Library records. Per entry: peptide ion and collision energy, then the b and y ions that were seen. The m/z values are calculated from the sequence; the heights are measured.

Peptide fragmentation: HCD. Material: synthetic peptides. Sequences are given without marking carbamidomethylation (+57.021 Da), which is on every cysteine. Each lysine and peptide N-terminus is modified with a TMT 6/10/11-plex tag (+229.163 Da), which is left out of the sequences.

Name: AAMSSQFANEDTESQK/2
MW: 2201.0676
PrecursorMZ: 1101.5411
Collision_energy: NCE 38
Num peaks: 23
301.2073 75 b1
372.2444 100 b2
376.2757 67 y1
503.2849 69 b3
504.3343 26 y2
590.3170 45 b4
591.3663 66 y3
677.3490 34 b5
720.4089 24 y4
805.4075 67 b6
821.4566 61 y5
936.4836 24 y6
952.4760 44 b7
1023.5131 25 b8
1065.5261 15 y7
1137.5560 15 b9
1179.5691 16 y8
1250.6062 25 y9
1266.5986 8 b10
1381.6255 19 b11
1397.6746 12 y10
1612.7653 6 y12
1699.7972 3 y13

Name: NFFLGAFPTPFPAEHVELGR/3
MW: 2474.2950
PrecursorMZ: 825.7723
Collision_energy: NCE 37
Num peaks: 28
175.1190 6 y1
232.1404 6 y2
344.2131 14 b1
345.2245 17 y3
355.7008 10 y6^2+
420.2221 5 y7^2+
455.7407 8 y8^2+
474.2671 15 y4
491.2816 33 b2
504.2671 81 y9^2+
573.3355 15 y5
577.8013 10 y10^2+
626.3276 9 y11^2+
638.3500 54 b3
676.8515 2 y12^2+
710.3944 29 y6
751.4340 27 b4
808.4555 76 b5
839.4370 11 y7
879.4926 100 b6
910.4741 10 y8
1007.5269 67 y9
1026.5610 40 b7
1154.5953 10 y10
1224.6615 4 b9
1251.6481 40 y11
1352.6957 5 y12
1449.7485 9 y13

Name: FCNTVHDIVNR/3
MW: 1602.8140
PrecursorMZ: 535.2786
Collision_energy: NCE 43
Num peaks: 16
175.1190 46 y1
289.1619 16 y2
377.2037 14 y6^2+
377.2386 49 b1
388.2303 24 y3
494.7473 3 b6^2+
501.3144 100 y4
537.2693 68 b2
552.2607 13 b7^2+
616.3413 89 y5
651.3122 88 b3
752.3599 57 b4
753.4002 60 y6
851.4283 16 b5
852.4686 11 y7
953.5163 2 y8

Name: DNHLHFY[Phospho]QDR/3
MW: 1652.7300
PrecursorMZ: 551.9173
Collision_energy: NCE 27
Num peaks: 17
175.1190 72 y1
290.1459 20 y2
298.6531 27 b3^2+
345.1971 24 b1
355.1952 17 b4^2+
423.7246 48 b5^2+
459.2401 8 b2
473.1844 100 y6^2+
497.2588 10 b6^2+
529.7264 23 y7^2+
596.2990 55 b3
655.2773 13 y9^2+
661.2341 19 y4
709.3831 51 b4
740.3164 24 b9^2+
808.3026 57 y5
945.3615 28 y6